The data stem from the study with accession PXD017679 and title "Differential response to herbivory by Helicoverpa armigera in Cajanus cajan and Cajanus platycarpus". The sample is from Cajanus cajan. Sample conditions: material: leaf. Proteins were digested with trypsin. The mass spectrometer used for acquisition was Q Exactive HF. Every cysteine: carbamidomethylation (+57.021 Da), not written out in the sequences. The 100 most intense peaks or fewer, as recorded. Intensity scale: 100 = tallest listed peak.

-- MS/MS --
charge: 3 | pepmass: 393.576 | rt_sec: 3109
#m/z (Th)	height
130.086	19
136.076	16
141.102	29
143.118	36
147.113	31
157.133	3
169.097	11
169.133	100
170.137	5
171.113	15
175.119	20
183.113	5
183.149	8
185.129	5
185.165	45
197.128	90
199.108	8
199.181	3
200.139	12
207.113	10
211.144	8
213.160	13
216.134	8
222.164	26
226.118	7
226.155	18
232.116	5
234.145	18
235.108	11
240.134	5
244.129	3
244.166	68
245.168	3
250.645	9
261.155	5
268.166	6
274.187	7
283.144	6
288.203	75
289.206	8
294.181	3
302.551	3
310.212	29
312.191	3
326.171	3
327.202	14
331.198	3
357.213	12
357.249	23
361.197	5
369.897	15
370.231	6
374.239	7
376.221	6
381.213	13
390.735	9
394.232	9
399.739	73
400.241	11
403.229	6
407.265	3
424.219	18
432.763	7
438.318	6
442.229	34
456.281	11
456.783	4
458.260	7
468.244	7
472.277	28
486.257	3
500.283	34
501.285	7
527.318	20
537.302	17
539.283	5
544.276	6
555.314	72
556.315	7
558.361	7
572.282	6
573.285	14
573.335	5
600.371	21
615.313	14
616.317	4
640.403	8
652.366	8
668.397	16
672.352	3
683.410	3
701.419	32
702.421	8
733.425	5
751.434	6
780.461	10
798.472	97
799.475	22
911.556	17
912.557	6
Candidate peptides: {"APVLVLPDLNK": "98%"}
Modified residues: none
Monoisotopic mass: 1177.7071 Da
Share of listed intensity explained: 27%
Bonds covered: 7 of 10
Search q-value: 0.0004
Protein match: Retrotransposable element Tf2 (KK1_049625, A0A151UHI6)
Organism: Cajanus cajan
Measured neutral mass: 1177.706 Da
Residues whose order the peaks leave open: V5-D8
Peak assignments:
798.472 y7+
399.739 y7++
147.113 y1+
310.212 internal-PVL
141.102 a2+
799.475 y7+ iso1
130.086 y1-NH3+
911.556 y8+
369.897 y10+++
357.213 y3-NH3+
456.281 y8++
169.097 b2+
400.241 y7++ iso1
780.461 y7-H2O+
390.735 y7-H2O++
374.239 y3+
370.231 y10+++ iso1
912.557 y8+ iso1
268.166 b3+
261.155 y2+
456.783 y8++ iso1
244.129 y2-NH3+
326.171 internal-LPD